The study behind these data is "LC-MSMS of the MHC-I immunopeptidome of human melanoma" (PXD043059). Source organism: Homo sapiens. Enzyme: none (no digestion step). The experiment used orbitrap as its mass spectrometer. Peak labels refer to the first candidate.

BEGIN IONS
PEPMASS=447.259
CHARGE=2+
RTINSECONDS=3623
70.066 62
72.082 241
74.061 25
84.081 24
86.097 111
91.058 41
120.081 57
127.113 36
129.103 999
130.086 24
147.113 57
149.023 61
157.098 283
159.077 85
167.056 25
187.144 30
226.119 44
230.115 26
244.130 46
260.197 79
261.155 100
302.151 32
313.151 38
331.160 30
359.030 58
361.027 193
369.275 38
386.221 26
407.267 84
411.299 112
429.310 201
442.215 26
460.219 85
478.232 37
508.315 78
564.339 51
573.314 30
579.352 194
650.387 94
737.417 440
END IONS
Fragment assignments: imm. V 72.082; imm. T 74.061; imm. K-NH3 84.081; imm. L/I 86.097; imm. F 120.081; a2+ 129.103; y1-NH3+ 130.086; y1+ 147.113; b2+ 157.098; int(SA) 159.077; b3-H2O+ 226.119; int(SAA) 230.115; b3+ 244.130; y2+ 260.197; int(SAAT) 331.160; y3+ 407.267; y4+ 508.315; y5+ 579.352; y6+ 650.387; y7+ 737.417
Rank 1: GVSAATFLK
Reliability: 0.99
Modified residues: none | Elemental formula: C41H68N10O12 | Theoretical neutral mass: 892.5018 Da | Bonds covered: 7 of 8 | Precursor neutral mass: 892.503 Da